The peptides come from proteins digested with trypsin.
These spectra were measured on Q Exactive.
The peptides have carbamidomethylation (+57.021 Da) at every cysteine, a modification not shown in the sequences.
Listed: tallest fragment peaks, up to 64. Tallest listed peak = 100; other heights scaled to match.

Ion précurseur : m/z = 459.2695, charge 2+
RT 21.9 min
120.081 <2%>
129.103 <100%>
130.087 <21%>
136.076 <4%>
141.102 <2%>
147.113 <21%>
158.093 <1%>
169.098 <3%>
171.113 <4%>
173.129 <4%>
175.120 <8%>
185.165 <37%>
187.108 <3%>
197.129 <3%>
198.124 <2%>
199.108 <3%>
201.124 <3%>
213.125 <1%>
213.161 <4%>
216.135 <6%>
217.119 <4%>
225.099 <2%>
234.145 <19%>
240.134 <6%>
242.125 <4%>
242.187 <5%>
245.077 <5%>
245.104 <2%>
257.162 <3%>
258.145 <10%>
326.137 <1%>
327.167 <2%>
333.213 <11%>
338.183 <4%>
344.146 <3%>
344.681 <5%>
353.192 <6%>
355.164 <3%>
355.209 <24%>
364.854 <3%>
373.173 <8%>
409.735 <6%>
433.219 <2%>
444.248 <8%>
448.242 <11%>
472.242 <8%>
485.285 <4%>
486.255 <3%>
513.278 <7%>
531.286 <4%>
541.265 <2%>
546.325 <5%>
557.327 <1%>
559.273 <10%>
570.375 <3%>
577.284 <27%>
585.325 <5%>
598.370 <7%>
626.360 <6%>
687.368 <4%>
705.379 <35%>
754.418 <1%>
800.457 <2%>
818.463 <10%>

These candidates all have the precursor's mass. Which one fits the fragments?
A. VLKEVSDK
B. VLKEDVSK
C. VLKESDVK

Final answer: B, VLKEDVSK. Matched fragment ions of the b and y series: 8 for A, 11 for B and 9 for C.

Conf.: 99%
Fragment assignments: y1-18 = 129.103, a2 = 185.165, y6 = 705.379, y5 = 577.284, y1 = 147.113, y1-17 = 130.087, y2 = 234.145, y3 = 333.213, y4 = 448.242, int. KE = 258.145, y7 = 818.463, y5-18 = 559.273, int. KEDV = 472.242, int. KED = 373.173, y7^2 = 409.735, int. KE-18 = 240.134, y6^2 = 353.192, y2-18 = 216.135, y6-17^2 = 344.681, b5 = 585.325, int. LK = 242.187, int. ED = 245.077, y6-18 = 687.368, b2 = 213.161, y2-17 = 217.119, int. VS = 187.108, int. KED-18 = 355.164, int. EDV = 344.146, int. LKED = 486.255, int. VS-18 = 169.098, y7-18 = 800.457, int. EDV-18 = 326.137, a5 = 557.327